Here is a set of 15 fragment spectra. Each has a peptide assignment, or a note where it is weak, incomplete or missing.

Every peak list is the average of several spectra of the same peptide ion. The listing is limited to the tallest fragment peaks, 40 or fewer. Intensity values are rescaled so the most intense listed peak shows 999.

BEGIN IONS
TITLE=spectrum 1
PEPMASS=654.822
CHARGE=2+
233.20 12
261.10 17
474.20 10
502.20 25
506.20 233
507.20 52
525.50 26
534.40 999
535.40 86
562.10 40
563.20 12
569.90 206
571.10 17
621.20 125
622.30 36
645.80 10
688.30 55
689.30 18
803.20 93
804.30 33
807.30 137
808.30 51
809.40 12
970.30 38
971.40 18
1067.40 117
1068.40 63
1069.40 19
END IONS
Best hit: LGAPYWDPYAR
Certainty: high, 99%
Also possible: none
PTMs: none | Formula: C63H85N15O16 | Residues the ladder does not order: L1-G2, P8-R11
Peak annotations: {"b(5)+": 502.20, "y(4)+": 506.20, "y(4)+ isotope": 507.20, "y(8)++": 534.40, "y(9)++": 569.90, "y(5)+": 621.20, "y(5)+ isotope": 622.30, "b(6)+": 688.30, "b(6)+ isotope": 689.30, "b(7)+": 803.20, "b(7)+ isotope": 804.30, "y(6)+": 807.30, "y(6)+ isotope": 808.30, "y(7)+": 970.30, "y(7)+ isotope": 971.40, "y(8)+": 1067.40, "y(8)+ isotope": 1068.40}

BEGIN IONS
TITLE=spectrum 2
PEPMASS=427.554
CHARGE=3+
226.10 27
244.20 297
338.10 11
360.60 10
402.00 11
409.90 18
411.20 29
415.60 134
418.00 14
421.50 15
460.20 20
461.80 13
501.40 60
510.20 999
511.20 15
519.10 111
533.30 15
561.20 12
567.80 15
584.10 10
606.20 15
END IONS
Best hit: KLGYSGNTTDPK
Certainty: high, 99%
Also possible: none
PTMs: none | Formula: C55H89N15O20 | Residues the ladder does not order: K1-T8, T9-D10, P11-K12
Peak annotations: {"y(2)-H2O+": 226.10, "y(2)+": 244.20, "b(8)++": 411.20, "b(10)-H2O++": 510.20, "b(10)++": 519.10}

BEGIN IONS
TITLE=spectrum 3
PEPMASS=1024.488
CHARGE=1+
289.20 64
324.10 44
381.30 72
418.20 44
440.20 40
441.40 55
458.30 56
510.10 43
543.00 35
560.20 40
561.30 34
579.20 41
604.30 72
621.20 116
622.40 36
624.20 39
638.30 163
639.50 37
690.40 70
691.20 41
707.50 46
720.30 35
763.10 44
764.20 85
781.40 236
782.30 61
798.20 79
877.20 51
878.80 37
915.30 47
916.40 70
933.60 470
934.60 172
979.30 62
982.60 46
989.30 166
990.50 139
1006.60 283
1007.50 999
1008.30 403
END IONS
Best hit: LIC[Carbamidomethyl]YGENR
Certainty: high, 99%
Also possible: none
PTMs: carbamidomethylation on C3 | Formula: C43H69N13O14S | Residues the ladder does not order: L1-C3, Y4-R8
Peak annotations: {"y(5)-NH3+": 621.20, "y(5)+": 638.30, "y(6)-NH3+": 781.40, "y(6)-NH3+ isotope": 782.30, "precursor-H2O+": 1006.60, "precursor-NH3+": 1007.50}

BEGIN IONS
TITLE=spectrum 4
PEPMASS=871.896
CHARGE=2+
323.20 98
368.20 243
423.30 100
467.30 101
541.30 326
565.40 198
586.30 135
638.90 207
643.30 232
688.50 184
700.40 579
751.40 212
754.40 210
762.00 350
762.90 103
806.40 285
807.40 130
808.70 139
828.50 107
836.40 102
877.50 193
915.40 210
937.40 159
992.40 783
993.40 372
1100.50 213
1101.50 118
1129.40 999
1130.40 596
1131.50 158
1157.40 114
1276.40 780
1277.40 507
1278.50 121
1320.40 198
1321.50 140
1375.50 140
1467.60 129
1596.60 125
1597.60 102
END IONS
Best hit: GYFVFHDAYGYFEK
Certainty: high, 99%
Also possible: none
PTMs: none | Formula: C87H107N17O22 | Residues the ladder does not order: G1-Y2
Peak annotations: {"b(3)+": 368.20, "y(3)+": 423.30, "b(4)+": 467.30, "y(9)++": 565.40, "y(4)+": 586.30, "y(10)++": 638.90, "y(5)+": 643.30, "y(11)++": 688.50, "b(6)+": 751.40, "y(12)++": 762.00, "y(6)+": 806.40, "y(6)+ isotope": 807.40, "y(7)+": 877.50, "b(8)+": 937.40, "y(8)+": 992.40, "y(8)+ isotope": 993.40, "b(9)+": 1100.50, "b(9)+ isotope": 1101.50, "y(9)+": 1129.40, "y(9)+ isotope": 1130.40, "b(10)+": 1157.40, "y(10)+": 1276.40, "y(10)+ isotope": 1277.40, "b(11)+": 1320.40, "b(11)+ isotope": 1321.50, "y(11)+": 1375.50, "b(12)+": 1467.60, "b(13)+": 1596.60, "b(13)+ isotope": 1597.60}

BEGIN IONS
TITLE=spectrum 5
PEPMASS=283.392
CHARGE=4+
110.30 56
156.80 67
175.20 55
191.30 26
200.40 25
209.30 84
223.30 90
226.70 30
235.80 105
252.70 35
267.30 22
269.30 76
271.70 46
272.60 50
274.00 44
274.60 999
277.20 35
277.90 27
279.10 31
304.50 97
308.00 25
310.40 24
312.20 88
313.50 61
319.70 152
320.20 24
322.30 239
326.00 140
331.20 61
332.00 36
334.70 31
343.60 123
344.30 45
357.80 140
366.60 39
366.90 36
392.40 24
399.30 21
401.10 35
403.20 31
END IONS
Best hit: HGLHTDASHR
Certainty: high, 99%
Also possible: none
PTMs: none | Formula: C46H71N19O15 | Residues the ladder does not order: H1-H4, T5-D6
Peak annotations: {"y(1)+": 175.20, "b(4)++": 223.30, "y(4)++": 235.80, "y(2)+": 312.20, "b(9)+++": 319.70, "b(6)-H2O++": 322.30, "y(6)++": 343.60, "b(7)-H2O++": 357.80, "y(3)+": 399.30}

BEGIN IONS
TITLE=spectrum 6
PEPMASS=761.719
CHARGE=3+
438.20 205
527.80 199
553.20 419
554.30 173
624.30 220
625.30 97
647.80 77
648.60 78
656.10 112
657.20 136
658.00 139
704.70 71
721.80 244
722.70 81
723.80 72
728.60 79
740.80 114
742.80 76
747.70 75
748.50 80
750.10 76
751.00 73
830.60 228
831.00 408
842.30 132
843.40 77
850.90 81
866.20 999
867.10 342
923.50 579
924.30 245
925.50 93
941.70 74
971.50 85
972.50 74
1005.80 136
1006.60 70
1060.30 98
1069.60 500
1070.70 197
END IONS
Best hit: LRPSGAAGMLVTSAEAFADYQK
Certainty: low, 60%
Also possible: something unlisted [low, 40%]
Peak annotations: {"y(3)+": 438.20, "y(4)+": 553.20, "y(4)+ isotope": 554.30, "y(5)+": 624.30, "y(5)+ isotope": 625.30, "b(14)-H2O++": 647.80, "y(13)++ or b(15)++": 721.80, "b(17)++": 830.60, "y(7)+": 842.30, "y(7)+ isotope": 843.40, "b(18)++": 866.20, "b(19)++": 923.50, "y(8)+": 971.50}

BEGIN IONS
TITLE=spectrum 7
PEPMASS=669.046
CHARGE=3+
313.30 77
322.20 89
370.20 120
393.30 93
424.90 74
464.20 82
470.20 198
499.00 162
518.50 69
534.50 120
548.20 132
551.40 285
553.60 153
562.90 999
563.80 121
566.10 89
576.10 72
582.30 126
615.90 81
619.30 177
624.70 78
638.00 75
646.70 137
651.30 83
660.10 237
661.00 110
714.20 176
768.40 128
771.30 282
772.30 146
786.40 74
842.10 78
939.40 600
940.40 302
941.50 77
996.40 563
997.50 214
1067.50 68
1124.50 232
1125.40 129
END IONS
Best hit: IKTQVVVLGAGPAGYSAAFR
Certainty: high, 99%
Also possible: none
PTMs: none | Formula: C92H149N25O25 | Residues the ladder does not order: I1-V7, Y15-S16, F19-R20
Peak annotations: {"y(2)+": 322.20, "y(3)+": 393.30, "y(4)+": 464.20, "y(9)++ or b(9)++": 470.20, "y(10)++": 499.00, "y(11)++": 534.50, "y(12)++": 562.90, "b(12)++": 582.30, "y(13)++": 619.30, "b(14)++": 646.70, "b(6)-H2O+": 651.30, "y(6)+": 714.20, "b(7)+": 768.40, "y(7)+": 771.30, "y(7)+ isotope": 772.30, "y(9)+": 939.40, "y(9)+ isotope": 940.40, "y(10)+": 996.40, "y(10)+ isotope": 997.50, "y(11)+": 1067.50, "y(12)+": 1124.50, "y(12)+ isotope": 1125.40}

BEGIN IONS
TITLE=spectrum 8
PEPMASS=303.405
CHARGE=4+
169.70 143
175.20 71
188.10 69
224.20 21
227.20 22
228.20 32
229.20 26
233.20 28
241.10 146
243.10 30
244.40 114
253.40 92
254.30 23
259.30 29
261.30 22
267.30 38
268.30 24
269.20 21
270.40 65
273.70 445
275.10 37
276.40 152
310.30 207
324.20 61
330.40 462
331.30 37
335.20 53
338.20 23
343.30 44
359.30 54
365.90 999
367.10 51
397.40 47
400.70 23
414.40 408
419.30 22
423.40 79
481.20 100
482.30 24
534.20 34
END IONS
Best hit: HDLDALHAYR
Certainty: high, 99%
Also possible: none
PTMs: none | Formula: C53H79N17O16 | Residues the ladder does not order: H1-D4, H7-A8
Peak annotations: {"y(2)++": 169.70, "y(1)+": 175.20, "b(4)++": 241.10, "y(6)+++": 244.40, "y(4)++": 273.70, "y(5)++": 330.40, "y(6)++": 365.90, "y(7)-H2O++": 414.40, "b(4)+": 481.20, "b(4)+ isotope": 482.30}

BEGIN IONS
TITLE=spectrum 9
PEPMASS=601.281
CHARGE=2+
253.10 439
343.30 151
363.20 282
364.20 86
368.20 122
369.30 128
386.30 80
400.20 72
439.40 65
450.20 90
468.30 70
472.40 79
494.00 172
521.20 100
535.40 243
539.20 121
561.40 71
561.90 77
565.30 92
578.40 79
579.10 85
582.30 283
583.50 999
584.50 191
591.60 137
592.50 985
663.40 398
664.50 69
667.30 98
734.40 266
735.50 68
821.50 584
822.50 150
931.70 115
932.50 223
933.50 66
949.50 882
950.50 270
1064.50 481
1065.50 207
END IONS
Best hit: HDQSAGAGTTTR
Certainty: high, 99%
Also possible: none
PTMs: none | Formula: C46H76N18O20 | Residues the ladder does not order: G6-A7, G8-R12
Peak annotations: {"b(2)+": 253.10, "b(3)-H2O+": 363.20, "b(4)-H2O+": 450.20, "b(4)+": 468.30, "b(5)-H2O+": 521.20, "y(5)+": 535.40, "b(5)+": 539.20, "b(6)-H2O+": 578.40, "precursor-H2O++": 592.50, "y(7)+": 663.40, "y(7)+ isotope": 664.50, "b(7)+": 667.30, "y(8)+": 734.40, "y(8)+ isotope": 735.50, "y(9)+": 821.50, "y(9)+ isotope": 822.50, "y(10)-NH3+": 932.50, "y(10)-NH3+ isotope": 933.50, "y(10)+": 949.50, "y(10)+ isotope": 950.50, "y(11)+": 1064.50, "y(11)+ isotope": 1065.50}

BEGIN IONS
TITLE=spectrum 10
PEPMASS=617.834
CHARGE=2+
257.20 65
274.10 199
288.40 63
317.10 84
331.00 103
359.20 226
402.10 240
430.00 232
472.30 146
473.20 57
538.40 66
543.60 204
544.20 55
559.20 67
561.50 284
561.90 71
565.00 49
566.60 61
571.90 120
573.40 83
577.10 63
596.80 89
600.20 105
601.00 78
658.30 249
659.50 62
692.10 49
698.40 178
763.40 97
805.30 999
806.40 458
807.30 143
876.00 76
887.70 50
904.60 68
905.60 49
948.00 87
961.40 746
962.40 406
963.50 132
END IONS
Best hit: LC[Carbamidomethyl]GVFDALAIR
Certainty: high, 99%
Also possible: none
PTMs: carbamidomethylation on C2 | Formula: C55H91N15O15S | Residues the ladder does not order: A9-R11
Peak annotations: {"b(2)+": 274.10, "b(3)+": 331.00, "y(3)+": 359.20, "a(4)+": 402.10, "b(4)+": 430.00, "y(4)+": 472.30, "y(4)+ isotope": 473.20, "b(5)-H2O+": 559.20, "y(10)++": 561.50, "b(5)+": 577.10, "y(6)+": 658.30, "b(6)+": 692.10, "b(7)+": 763.40, "y(7)+": 805.30, "y(7)+ isotope": 806.40, "y(8)+": 904.60, "y(8)+ isotope": 905.60, "y(9)+": 961.40, "y(9)+ isotope": 962.40}

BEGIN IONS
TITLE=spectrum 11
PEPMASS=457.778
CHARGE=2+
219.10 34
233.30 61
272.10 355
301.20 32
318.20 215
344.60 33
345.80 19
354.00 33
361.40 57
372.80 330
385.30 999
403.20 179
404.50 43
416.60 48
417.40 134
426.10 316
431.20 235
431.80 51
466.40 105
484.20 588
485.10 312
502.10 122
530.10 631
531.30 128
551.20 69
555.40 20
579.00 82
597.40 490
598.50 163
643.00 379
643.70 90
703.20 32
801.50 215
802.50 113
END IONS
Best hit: IGM[Oxidation]LVLPR
Certainty: high, 99%
Also possible: none
PTMs: oxidation on M3 | Formula: C41H75N11O10S | Residues the ladder does not order: P7-R8
Peak annotations: {"y(2)+": 272.10, "b(3)-NH3+": 301.20, "b(3)+": 318.20, "y(6)++": 372.80, "y(3)+": 385.30, "a(4)+": 403.20, "b(4)+": 431.20, "y(4)+": 484.20, "b(5)+": 530.10, "y(5)+": 597.40, "y(5)+ isotope": 598.50, "y(7)+": 801.50, "y(7)+ isotope": 802.50}

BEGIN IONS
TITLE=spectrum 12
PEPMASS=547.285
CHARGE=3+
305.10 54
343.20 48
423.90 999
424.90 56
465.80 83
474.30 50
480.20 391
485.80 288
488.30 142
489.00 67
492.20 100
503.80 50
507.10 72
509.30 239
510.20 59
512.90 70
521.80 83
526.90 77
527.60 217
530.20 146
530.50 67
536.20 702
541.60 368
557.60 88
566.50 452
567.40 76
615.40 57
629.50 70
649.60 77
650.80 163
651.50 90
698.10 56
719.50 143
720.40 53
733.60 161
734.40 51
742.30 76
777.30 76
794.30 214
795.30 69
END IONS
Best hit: NAHADREIAYRPAR
Certainty: fairly high, 90%
Also possible: none
PTMs: none | Formula: C69H110N26O21 | Residues the ladder does not order: N1-A2, H3-D5, I8-R11, A13-R14
Peak annotations: {"y(3)+": 343.20, "y(7)++": 423.90, "b(12)+++": 465.80, "y(12)+++": 485.80, "y(8)++": 488.30, "b(5)-NH3+": 492.20, "b(5)+": 509.30, "b(5)+ isotope": 510.20, "precursor-H2O+++": 541.60, "y(9)-H2O++": 557.60, "y(9)++": 566.50, "b(11)++": 649.60, "b(12)++": 698.10, "y(6)+ or b(13)++": 733.60, "b(7)+": 794.30, "b(7)+ isotope": 795.30}

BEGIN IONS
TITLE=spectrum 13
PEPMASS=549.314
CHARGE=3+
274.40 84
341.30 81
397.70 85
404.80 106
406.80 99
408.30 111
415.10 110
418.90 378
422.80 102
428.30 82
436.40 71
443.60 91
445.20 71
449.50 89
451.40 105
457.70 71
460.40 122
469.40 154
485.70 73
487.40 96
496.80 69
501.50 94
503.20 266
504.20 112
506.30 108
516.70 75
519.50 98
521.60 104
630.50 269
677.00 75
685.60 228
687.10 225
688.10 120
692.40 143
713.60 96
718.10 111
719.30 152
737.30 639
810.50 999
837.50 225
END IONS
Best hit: LYAASSSGVPVNLLVR
Certainty: fairly high, 90%
Also possible: none
PTMs: none | Formula: C74H124N20O22 | Residues the ladder does not order: L1-Y2, A3-S5, S6-G8, N12-L13, V15-R16
Peak annotations: {"b(9)++": 418.90, "b(5)+": 506.30, "b(11)++": 516.70, "b(13)++": 630.50, "y(14)++": 685.60, "b(14)++": 687.10, "y(6)+": 713.60, "b(8)+": 737.30, "y(7)+": 810.50}

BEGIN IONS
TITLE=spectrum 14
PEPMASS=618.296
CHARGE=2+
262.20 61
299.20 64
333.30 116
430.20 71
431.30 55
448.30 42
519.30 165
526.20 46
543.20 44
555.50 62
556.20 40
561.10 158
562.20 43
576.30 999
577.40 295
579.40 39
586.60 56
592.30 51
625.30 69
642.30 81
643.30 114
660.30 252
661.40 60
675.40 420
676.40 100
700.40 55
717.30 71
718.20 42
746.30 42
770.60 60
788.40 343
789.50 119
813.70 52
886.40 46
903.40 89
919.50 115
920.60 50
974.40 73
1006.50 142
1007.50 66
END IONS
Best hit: NDSMLVGWASR
Certainty: high, 99%
Also possible: none
PTMs: none | Formula: C52H82N16O17S | Residues the ladder does not order: N1-D2, S10-R11
Peak annotations: {"y(2)+": 262.20, "b(3)-H2O+": 299.20, "y(3)+": 333.30, "b(4)-H2O+": 430.20, "y(4)+": 519.30, "b(5)-H2O+": 543.20, "b(5)+ or y(10)++": 561.10, "y(5)+": 576.30, "y(5)+ isotope": 577.40, "b(6)-H2O+": 642.30, "b(6)-NH3+": 643.30, "b(6)+": 660.30, "b(6)+ isotope": 661.40, "y(6)+": 675.40, "y(6)+ isotope": 676.40, "b(7)-NH3+": 700.40, "b(7)+": 717.30, "b(7)+ isotope": 718.20, "y(7)+": 788.40, "y(7)+ isotope": 789.50, "b(8)-NH3+": 886.40, "b(8)+": 903.40, "y(8)+": 919.50, "y(8)+ isotope": 920.60, "b(9)+": 974.40, "y(9)+": 1006.50, "y(9)+ isotope": 1007.50}

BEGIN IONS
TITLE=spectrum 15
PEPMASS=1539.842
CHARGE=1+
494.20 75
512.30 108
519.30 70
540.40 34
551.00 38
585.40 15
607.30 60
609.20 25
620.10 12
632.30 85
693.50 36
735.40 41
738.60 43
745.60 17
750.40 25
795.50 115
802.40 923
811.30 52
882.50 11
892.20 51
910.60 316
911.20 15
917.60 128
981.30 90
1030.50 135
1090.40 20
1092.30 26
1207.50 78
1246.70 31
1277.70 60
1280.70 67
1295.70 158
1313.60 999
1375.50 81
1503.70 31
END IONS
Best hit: LLPWIDGLLDAGEK
Certainty: high, 99%
Also possible: none
PTMs: none | Formula: C72H114N16O21 | Residues the ladder does not order: P3-W4, L9-K14
Peak annotations: {"y(6)+": 632.30, "b(7)+": 795.50, "y(8)+": 802.40, "y(9)+": 917.60, "y(10)+": 1030.50, "b(12)-H2O+": 1246.70, "y(12)-H2O+": 1295.70, "y(12)+": 1313.60, "b(13)-H2O+": 1375.50}

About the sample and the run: This sample is of Escherichia coli origin. Precursors were fragmented using CID. Fragment m/z values are accurate only to about 0.5.